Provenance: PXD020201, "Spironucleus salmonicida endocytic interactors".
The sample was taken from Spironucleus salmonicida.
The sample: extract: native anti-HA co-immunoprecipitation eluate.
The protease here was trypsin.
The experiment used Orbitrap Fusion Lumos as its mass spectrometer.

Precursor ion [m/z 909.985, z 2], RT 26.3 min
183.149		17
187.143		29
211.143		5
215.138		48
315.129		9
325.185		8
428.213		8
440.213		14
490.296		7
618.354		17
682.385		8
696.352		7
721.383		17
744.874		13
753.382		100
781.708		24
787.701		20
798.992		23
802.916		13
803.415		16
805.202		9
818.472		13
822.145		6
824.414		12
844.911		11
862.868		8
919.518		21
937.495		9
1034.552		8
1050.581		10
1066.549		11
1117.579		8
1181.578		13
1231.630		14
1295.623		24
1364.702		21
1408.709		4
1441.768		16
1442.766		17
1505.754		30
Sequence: TIVPINDM(+15.99)TTVQTITR (99%)
Chemical formula: C77H135N21O27S
Cleavages seen: 10 of 15
Protein match: Dynein heavy chain (SS50377_11139, V6M597)
Neutral mass: 1817.955 Da
Explained peaks:
183.15,PI-CO internal
187.14,a2
211.14,PI internal
215.14,b2
325.19,PIN internal
440.21,PIND internal
490.30,y4
618.35,y5
721.38,y13-CH4SO^2
744.87,y13-NH3^2
753.38,y13^2
802.92,y14^2
803.42,y14^2 isotope
818.47,y7
919.52,y8
937.50,b9-CH4SO
1066.55,y9
1117.58,y10-CH4SO
1181.58,y10
1231.63,y11-CH4SO
1295.62,y11
1408.71,y12
1441.77,y13-CH4SO
1442.77,y13-CH4SO isotope
1505.75,y13